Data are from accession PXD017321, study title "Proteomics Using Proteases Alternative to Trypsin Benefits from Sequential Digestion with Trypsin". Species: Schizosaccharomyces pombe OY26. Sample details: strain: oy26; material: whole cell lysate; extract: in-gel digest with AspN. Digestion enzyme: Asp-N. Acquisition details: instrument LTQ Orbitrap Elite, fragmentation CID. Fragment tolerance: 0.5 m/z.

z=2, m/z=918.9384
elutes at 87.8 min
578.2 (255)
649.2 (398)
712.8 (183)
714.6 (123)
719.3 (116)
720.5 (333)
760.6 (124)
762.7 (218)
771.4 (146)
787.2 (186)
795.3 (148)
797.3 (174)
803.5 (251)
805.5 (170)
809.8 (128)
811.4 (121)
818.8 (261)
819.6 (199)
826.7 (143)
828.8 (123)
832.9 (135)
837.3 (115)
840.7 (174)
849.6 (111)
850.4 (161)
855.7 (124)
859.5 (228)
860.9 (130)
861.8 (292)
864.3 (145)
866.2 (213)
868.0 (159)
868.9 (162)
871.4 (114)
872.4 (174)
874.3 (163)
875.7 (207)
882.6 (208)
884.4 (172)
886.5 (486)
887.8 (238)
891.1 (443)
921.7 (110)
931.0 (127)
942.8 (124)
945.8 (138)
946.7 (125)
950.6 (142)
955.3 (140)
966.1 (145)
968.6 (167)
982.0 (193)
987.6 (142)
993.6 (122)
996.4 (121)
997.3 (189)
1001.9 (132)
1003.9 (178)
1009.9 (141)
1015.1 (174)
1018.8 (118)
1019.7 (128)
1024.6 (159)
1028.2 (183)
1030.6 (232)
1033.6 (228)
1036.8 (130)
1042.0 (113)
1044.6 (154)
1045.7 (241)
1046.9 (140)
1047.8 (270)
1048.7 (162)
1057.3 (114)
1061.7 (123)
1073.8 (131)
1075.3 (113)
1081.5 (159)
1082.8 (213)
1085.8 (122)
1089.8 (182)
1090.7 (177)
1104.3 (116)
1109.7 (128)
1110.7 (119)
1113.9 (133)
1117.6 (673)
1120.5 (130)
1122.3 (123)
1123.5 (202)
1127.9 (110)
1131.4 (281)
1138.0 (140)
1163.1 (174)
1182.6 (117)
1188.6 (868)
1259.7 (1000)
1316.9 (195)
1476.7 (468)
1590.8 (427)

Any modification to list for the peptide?
Yes, the peptide bears carbamidomethylation on C14.

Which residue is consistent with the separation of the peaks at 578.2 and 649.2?
Difference 71.0, in line with alanine (A) (residue mass 71.0).

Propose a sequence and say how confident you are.
AIFSETVRNVAAGC(+57.02)NPM - 0.99

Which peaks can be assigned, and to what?
1259.7 is b(12) | 1188.6 is y(11) | 1117.6 is b(10) | 886.5 is b(8)-18 | 1476.7 is b(14) | 1590.8 is b(15) | 649.2 is y(6) | 578.2 is y(5)